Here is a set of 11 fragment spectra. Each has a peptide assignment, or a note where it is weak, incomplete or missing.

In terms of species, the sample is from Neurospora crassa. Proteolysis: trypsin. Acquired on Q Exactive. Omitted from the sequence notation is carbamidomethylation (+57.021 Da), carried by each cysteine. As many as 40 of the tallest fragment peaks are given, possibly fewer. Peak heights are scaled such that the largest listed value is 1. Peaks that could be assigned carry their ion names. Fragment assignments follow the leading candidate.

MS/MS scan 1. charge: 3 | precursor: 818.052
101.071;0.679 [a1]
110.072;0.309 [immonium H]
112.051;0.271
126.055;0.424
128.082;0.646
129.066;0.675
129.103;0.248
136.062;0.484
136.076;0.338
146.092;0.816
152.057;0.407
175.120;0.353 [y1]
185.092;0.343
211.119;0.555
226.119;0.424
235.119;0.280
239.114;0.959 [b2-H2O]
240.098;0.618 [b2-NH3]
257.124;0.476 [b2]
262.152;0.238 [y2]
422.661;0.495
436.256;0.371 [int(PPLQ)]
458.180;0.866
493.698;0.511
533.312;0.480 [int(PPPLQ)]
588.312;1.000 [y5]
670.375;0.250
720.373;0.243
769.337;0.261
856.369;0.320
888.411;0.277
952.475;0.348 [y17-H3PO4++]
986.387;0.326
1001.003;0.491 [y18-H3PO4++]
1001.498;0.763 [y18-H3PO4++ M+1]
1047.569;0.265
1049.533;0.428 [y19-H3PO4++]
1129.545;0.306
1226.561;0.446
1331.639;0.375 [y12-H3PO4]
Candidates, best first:
1. QQPPPLQPHPQFSSQS[+79.9663]PTQSR	weak
2. QQPPPLQPHPQFSS[+79.9663]QSPTQSR	very weak
3. QQPPPLQPHPQFS[+79.9663]SQSPTQSR	very weak
These differ only in where the modification sits.
Protein's organism: Neurospora crassa; Neutral mass: 2451.134 Da

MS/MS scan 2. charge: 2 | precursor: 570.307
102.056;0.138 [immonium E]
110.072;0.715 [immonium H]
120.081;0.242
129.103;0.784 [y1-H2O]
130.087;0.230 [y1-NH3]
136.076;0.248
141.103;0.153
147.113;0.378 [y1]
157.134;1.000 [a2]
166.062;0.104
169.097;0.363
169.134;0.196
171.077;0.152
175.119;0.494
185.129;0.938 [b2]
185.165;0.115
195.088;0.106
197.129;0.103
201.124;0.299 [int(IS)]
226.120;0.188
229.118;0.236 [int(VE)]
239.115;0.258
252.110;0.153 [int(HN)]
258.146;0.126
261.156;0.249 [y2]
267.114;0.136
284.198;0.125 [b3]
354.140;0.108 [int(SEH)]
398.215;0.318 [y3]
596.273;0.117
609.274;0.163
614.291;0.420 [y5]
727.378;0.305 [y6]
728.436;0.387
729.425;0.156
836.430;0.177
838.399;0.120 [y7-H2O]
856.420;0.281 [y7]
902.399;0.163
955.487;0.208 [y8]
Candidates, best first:
1. ALVEISEHNK	very strong
Protein's organism: Neurospora crassa; Neutral mass: 1138.599 Da; Residues the ladder does not order: A1-L2, S6-E7

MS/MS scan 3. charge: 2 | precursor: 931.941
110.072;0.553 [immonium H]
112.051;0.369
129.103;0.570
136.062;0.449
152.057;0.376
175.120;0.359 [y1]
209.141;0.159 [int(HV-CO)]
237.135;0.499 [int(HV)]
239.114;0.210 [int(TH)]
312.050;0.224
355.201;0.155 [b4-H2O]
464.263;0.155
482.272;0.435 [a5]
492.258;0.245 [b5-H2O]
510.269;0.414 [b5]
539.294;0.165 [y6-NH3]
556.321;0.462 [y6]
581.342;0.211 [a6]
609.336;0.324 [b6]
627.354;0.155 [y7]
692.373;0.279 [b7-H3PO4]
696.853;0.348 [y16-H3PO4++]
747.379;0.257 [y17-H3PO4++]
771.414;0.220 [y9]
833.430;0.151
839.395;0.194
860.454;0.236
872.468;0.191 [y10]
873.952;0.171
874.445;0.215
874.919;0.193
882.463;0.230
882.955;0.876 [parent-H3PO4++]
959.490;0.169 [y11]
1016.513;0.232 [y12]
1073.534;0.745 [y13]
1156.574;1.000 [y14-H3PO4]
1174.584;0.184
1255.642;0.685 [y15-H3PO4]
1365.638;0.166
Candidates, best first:
1. GLTTHVT[+79.9663]GGSTGSAPAGGVR	very strong
Protein's organism: Neurospora crassa; Neutral mass: 1861.867 Da; Residues the ladder does not order: G1-H5, G12-S13, P15-V19

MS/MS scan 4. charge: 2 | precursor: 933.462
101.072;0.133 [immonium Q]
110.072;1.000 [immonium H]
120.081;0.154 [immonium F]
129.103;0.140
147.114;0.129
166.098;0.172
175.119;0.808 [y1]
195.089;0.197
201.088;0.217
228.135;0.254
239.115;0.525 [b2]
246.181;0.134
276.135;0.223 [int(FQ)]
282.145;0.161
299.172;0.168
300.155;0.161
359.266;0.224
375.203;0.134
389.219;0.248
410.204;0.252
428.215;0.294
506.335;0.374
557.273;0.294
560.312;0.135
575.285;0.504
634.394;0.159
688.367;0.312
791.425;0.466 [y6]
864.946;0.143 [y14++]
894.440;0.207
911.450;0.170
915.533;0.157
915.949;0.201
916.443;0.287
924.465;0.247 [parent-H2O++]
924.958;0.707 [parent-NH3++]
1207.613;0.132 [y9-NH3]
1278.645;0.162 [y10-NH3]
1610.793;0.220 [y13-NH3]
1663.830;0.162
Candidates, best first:
1. HTGFQANYRPQMFIR	strong
Protein's organism: Neurospora crassa; Neutral mass: 1864.909 Da; Residues the ladder does not order: G3-R9, P10-I14

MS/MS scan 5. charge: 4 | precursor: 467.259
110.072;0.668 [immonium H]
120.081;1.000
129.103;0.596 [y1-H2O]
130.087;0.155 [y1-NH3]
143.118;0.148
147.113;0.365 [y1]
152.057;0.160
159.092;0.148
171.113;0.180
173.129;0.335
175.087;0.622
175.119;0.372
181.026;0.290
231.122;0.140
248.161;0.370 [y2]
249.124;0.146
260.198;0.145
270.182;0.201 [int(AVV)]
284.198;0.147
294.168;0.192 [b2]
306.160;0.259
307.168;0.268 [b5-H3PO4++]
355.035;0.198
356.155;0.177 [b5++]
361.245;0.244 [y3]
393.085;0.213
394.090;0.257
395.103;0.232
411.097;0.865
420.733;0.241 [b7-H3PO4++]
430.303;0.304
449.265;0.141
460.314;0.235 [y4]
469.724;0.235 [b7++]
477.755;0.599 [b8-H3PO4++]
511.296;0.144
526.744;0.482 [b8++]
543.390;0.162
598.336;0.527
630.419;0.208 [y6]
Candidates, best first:
1. RHS[+79.9663]IHVQNLAAVVLTK	very strong
Protein's organism: Neurospora crassa; Neutral mass: 1865.007 Da; Residues the ladder does not order: R1-H2, S3-H5, V6-Q7, L9-A10, A11-V12

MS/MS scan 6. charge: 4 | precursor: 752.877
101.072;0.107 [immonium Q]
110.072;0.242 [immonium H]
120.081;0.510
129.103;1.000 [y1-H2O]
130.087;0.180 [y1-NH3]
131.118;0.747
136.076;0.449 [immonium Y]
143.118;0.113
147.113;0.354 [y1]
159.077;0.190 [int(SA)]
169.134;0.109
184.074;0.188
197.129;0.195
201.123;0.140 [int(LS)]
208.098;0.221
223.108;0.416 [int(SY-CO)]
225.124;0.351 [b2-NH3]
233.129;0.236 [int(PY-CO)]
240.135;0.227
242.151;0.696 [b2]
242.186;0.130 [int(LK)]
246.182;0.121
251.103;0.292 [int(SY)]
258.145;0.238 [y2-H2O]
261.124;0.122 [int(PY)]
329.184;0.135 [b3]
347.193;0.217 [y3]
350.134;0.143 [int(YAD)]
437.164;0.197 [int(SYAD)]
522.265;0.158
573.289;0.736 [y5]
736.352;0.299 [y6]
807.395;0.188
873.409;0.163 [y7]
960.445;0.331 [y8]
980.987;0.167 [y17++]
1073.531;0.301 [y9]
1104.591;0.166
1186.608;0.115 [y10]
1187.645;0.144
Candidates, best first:
1. LQSYADLKEPYSAVEQILSHYPEAEK	strong
Protein's organism: Neurospora crassa; Neutral mass: 3007.479 Da; Residues the ladder does not order: L1-Q2, Y4-E9, P10-Q16, P22-E23, A24-E25

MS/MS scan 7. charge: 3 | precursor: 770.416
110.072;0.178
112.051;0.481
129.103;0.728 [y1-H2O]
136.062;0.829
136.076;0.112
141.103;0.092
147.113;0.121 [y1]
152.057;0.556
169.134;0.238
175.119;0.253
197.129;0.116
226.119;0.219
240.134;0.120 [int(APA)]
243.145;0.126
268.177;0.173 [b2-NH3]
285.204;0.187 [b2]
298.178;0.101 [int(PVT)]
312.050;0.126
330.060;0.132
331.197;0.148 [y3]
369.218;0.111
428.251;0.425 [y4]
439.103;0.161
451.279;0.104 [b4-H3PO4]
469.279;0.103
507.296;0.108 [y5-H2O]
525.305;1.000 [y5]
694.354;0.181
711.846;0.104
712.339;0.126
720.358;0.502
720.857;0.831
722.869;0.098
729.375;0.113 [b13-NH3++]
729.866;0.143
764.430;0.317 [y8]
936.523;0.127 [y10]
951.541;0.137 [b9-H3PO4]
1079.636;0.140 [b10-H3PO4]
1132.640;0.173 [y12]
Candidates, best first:
1. KRPS[+79.9663]TATLNKPVTAPAAPPPSK	weak
2. KRPST[+79.9663]ATLNKPVTAPAAPPPSK	very weak
3. KRPSTAT[+79.9663]LNKPVTAPAAPPPSK	very weak
These differ only in where the modification sits.
Protein's organism: Neurospora crassa; Neutral mass: 2308.226 Da

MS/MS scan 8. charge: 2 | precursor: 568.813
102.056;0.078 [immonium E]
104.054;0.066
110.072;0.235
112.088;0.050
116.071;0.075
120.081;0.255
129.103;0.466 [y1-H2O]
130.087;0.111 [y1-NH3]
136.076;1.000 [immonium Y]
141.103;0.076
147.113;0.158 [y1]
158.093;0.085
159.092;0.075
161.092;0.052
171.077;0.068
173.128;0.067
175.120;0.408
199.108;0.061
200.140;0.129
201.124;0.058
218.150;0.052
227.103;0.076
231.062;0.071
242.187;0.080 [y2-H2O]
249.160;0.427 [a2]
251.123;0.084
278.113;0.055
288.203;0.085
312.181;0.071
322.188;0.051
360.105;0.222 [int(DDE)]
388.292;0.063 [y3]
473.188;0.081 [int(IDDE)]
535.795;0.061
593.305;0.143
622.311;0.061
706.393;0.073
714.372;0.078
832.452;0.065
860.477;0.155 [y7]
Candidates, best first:
1. YIDDELKLK	strong
Protein's organism: Neurospora crassa; Neutral mass: 1135.611 Da; Residues the ladder does not order: Y1-I2, D3-L6, K7-L8

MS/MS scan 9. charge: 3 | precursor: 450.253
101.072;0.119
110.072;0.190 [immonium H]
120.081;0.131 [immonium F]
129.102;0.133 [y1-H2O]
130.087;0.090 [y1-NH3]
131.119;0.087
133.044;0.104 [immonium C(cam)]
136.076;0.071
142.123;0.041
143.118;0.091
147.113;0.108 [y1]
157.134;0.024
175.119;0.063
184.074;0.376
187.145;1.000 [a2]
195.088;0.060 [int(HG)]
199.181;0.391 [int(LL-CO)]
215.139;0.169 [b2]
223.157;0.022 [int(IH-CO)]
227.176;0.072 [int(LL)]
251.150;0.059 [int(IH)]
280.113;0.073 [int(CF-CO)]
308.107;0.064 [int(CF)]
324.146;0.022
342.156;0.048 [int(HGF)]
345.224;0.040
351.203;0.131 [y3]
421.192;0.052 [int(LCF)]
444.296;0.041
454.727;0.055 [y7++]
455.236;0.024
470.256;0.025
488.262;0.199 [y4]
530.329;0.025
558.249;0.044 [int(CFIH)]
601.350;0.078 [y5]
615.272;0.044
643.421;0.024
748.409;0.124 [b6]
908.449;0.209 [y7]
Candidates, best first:
1. TLLLCFIHGFK	very strong
Protein's organism: Neurospora crassa; Neutral mass: 1347.737 Da; Residues the ladder does not order: T1-L2, C5-F6, G9-F10

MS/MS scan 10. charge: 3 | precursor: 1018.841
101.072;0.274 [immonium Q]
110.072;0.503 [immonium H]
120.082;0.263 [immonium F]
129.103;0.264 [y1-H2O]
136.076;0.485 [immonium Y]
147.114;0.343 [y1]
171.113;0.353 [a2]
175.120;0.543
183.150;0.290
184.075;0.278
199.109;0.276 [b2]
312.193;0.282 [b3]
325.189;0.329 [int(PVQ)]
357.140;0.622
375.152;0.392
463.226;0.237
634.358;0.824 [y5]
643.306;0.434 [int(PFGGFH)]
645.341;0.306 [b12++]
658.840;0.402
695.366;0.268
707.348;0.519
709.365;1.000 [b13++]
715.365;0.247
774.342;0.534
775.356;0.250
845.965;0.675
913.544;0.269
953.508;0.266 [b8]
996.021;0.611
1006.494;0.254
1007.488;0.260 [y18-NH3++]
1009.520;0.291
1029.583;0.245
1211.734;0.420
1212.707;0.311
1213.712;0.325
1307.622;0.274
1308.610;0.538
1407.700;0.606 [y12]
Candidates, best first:
1. TPLYDLHLAHGAQMVPFGGFHMPVQYK	strong
Protein's organism: Neurospora crassa; Neutral mass: 3053.501 Da; Residues the ladder does not order: T1-P2, Y4-L8, A9-A12, M14-V15, P16-M22, P23-Y26

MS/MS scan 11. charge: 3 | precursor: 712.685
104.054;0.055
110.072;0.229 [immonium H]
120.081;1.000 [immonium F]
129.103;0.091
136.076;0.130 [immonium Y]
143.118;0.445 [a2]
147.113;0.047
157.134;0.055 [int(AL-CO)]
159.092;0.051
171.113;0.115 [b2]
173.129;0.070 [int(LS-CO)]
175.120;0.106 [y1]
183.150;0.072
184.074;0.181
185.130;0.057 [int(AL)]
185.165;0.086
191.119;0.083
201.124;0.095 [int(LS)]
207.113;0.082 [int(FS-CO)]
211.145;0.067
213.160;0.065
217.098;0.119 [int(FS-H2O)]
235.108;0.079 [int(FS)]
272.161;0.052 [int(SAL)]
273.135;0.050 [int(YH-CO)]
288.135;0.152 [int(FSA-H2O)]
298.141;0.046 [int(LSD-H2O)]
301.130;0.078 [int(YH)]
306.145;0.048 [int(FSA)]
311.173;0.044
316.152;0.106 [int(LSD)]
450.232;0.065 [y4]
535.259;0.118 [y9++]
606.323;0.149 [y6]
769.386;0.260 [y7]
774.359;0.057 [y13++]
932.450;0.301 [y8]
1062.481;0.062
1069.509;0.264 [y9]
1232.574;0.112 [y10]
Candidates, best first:
1. GIFSALSDLYHYYGVTSSR	very strong
Protein's organism: Neurospora crassa; Neutral mass: 2135.033 Da; Residues the ladder does not order: G1-I2, F3-L6, S7-L9, G14-V15, T16-S18